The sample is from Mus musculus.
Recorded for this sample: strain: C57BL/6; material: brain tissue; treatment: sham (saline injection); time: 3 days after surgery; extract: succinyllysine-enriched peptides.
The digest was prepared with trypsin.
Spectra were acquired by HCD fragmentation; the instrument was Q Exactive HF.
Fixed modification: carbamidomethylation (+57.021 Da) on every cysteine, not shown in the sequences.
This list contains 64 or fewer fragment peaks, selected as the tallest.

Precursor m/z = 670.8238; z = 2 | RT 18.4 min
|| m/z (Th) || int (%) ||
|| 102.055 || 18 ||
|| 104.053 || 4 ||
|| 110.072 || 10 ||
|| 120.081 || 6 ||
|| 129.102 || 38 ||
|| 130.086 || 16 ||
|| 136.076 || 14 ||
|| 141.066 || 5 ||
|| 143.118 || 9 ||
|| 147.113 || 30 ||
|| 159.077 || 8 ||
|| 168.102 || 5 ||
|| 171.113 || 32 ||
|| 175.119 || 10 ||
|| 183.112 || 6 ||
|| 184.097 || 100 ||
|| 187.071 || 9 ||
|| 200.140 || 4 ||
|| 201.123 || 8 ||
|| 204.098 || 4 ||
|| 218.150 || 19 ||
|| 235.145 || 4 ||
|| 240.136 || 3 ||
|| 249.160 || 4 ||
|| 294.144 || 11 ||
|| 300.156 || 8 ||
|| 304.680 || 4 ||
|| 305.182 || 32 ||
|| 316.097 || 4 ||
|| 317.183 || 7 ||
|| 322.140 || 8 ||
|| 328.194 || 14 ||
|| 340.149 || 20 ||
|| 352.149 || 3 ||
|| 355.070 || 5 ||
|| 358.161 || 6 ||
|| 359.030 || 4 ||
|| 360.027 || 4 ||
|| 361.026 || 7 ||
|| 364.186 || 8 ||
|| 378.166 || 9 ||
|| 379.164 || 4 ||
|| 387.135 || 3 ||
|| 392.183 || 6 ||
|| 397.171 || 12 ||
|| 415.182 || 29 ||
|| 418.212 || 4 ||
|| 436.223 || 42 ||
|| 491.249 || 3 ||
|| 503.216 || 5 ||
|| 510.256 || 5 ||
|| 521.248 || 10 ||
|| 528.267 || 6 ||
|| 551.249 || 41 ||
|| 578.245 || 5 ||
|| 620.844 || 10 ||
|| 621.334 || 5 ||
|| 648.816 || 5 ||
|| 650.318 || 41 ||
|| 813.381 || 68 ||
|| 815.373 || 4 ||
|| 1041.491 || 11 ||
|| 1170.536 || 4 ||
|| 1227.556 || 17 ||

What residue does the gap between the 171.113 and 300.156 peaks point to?
A residue mass of 129.043, that of glutamate (E), matches the observed gap of 129.043.

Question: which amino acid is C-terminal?
The residue is lysine (K).

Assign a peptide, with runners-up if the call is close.
IGEK[Succinyl]YVDMSAK
Probability: 0.99

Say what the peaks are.
y1 147.113
y2 218.150
y3 305.182
y4 436.223
y5 551.249
y6 650.318
y7 813.381
y8 1041.491
y8^2 521.248
y9 1170.536
y10 1227.556
b2 171.113
b3 300.156
b4 528.267
y1-H2O 129.102
y1-NH3 130.086
y2-H2O 200.140
y2-NH3 201.123
y4-H2O 418.212
b4-H2O 510.256
a2 143.118
internal-SA-H2O 141.066
internal-SA 159.077
internal-GE 187.071
internal-EK[Succinyl]-H2O 340.149
internal-EK[Succinyl] 358.161
internal-K[Succinyl]Y-CO 364.186
internal-YVD 378.166
internal-K[Succinyl]Y 392.183
internal-GEK[Succinyl]-H2O 397.171
internal-GEK[Succinyl] 415.182
internal-K[Succinyl]YV 491.249
internal-GEK[Succinyl]Y 578.245
immonium E 102.055
immonium M 104.053
immonium Y 136.076